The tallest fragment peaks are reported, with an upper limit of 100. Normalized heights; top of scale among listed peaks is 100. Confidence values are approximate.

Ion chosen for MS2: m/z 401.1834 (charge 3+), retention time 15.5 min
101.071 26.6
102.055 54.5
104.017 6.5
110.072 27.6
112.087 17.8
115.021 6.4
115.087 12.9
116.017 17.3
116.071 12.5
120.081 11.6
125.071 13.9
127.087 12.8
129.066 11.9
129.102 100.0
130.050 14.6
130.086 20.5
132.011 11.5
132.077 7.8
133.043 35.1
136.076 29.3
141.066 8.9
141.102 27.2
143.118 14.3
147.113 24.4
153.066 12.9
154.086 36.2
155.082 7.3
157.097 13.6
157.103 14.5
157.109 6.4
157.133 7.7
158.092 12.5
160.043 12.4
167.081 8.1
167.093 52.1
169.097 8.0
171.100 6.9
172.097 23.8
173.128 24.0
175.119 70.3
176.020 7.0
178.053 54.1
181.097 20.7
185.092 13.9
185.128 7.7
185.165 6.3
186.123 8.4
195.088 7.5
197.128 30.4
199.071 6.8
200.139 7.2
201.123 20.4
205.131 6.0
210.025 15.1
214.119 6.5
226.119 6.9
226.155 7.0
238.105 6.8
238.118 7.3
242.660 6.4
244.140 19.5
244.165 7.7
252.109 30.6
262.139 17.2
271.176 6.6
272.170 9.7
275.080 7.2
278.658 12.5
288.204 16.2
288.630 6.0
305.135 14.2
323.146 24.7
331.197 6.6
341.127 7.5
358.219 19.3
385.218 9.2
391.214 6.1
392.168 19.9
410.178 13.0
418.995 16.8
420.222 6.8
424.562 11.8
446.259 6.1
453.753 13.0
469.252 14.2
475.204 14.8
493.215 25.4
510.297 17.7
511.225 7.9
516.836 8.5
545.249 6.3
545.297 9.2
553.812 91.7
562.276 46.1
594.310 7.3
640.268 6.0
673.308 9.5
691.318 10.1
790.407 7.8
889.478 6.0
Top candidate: H[Carbamidomethyl]GASTEC[Carbamidomethyl]NLR
Certainty: 0.50
Other possibilities: [Carbamidomethyl]-HGASTEC[Carbamidomethyl]NLR [0.35]
Interpreted peaks (first sequence): 175.119 is y1 | 288.204 is y2 | 562.276 is y4 | 691.318 is y5 | 252.109 is b2 | 323.146 is b3 | 410.178 is b4 | 511.225 is b5 | 640.268 is b6 | 157.109 is y1-H2O | 158.092 is y1-NH3 | 271.176 is y2-NH3 | 385.218 is y3-NH3 | 545.249 is y4-NH3 | 673.308 is y5-H2O | 305.135 is b3-H2O | 392.168 is b4-H2O | 493.215 is b5-H2O | 167.093 is a1 | 102.055 is immonium E | 110.072 is immonium H | 112.087 is immonium R-NH3 | 133.043 is immonium C(cam)

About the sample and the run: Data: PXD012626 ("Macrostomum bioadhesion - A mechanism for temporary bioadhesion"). Derived from Macrostomum lignano. The sample: strain: DV1; material: adhesive footprints. Proteins were cut into peptides with trypsin. Fragmentation was carried out by HCD, with Q Exactive as the instrument.